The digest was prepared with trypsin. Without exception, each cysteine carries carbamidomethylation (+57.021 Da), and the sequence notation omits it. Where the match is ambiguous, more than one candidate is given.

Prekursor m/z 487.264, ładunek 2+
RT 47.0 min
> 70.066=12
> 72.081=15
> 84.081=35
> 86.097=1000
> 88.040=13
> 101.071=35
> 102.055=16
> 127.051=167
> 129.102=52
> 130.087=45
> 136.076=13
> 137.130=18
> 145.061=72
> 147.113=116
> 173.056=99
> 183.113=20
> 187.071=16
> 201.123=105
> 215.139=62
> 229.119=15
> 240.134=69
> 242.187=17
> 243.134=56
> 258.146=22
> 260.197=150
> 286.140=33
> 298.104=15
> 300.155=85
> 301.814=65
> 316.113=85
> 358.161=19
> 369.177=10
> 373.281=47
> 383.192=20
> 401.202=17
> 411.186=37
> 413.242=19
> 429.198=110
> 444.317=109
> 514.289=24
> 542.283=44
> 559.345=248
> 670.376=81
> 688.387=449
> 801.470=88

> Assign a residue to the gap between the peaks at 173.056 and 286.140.
Observed 113.084, residue mass 113.084, matched to leucine or isoleucine (L/I).

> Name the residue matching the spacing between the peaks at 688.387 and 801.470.
The residue mass of leucine or isoleucine (L/I) is 113.084, which matches the gap of 113.083.

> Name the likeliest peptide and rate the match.
1) GDIEDALLK (99%)

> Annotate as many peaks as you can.
86.10 (immonium L/I); 688.39 (y6+); 559.35 (y5+); 260.20 (y2+); 147.11 (y1+); 429.20 (internal IEDA); 444.32 (y4+); 201.12 (internal DI-CO); 173.06 (b2+); 801.47 (y7+); 316.11 (internal EDA); 300.16 (internal DAL); 670.38 (y6-H2O+); 145.06 (a2+); 215.14 (internal IE-CO); 243.13 (internal IE); 129.10 (y1-H2O+); 373.28 (y3+); 130.09 (y1-NH3+); 84.08 (immonium K-NH3); 286.14 (b3+); 258.15 (a3+); 413.24 (internal DALL); 358.16 (internal DIE); 242.19 (y2-H2O+); 102.06 (immonium E); 187.07 (internal DA); 298.10 (internal EDA-H2O); 229.12 (internal DI); 88.04 (immonium D)